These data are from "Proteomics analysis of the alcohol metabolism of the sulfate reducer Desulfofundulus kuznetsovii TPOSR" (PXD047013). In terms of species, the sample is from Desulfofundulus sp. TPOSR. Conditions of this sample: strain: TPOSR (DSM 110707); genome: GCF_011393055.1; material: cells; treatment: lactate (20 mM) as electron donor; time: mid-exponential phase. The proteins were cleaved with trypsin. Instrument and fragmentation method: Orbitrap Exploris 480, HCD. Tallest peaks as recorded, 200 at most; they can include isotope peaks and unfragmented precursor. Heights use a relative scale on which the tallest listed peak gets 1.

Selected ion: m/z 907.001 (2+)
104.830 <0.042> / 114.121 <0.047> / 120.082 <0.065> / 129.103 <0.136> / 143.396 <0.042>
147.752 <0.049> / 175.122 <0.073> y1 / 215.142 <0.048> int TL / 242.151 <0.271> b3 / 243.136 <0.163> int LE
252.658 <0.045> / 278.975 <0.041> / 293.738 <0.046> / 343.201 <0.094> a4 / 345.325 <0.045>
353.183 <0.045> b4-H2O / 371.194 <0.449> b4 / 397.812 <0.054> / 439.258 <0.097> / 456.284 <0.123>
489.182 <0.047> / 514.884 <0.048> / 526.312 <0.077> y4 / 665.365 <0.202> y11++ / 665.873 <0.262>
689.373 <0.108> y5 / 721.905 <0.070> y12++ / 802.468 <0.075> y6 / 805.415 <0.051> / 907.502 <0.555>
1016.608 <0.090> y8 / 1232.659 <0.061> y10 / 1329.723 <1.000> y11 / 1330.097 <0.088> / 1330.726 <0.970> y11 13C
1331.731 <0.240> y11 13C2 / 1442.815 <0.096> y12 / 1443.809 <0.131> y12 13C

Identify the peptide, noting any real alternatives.
GALELPTDTLLYHLTR
Reliability: almost certain

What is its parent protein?
Formate dehydrogenase (GFC01_04340, A0A6N7INC2, Desulfofundulus thermobenzoicus), residues 296 to 311.